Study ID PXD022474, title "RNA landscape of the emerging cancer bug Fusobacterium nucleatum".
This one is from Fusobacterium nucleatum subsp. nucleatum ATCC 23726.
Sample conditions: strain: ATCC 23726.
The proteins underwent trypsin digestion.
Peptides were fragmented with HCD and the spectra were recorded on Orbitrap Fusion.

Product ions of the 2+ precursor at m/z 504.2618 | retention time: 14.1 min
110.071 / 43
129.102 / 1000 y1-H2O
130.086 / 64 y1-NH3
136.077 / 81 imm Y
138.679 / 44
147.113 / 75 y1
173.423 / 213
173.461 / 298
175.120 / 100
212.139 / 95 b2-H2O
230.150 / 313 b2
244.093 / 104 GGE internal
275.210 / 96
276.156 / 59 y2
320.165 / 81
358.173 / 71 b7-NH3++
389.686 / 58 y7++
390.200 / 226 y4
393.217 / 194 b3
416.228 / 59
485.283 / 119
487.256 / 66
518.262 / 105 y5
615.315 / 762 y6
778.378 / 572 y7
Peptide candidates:
1) TKYPQGGEK (prob. 99%)
Modified residues: none
Elemental formula: C44H70N12O15
Theoretical neutral mass: 1006.5084 Da
Precursor error: +0.7 ppm
Share of listed intensity explained: 77%
Bond coverage: 6 of 8
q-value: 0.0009
Protein match: Ion-translocating oxidoreductase complex subunit C (rnfC, D5RF80)
Protein positions: 235-243
Observed mass: 1006.509 Da
Stretches of unproven order: T1-K2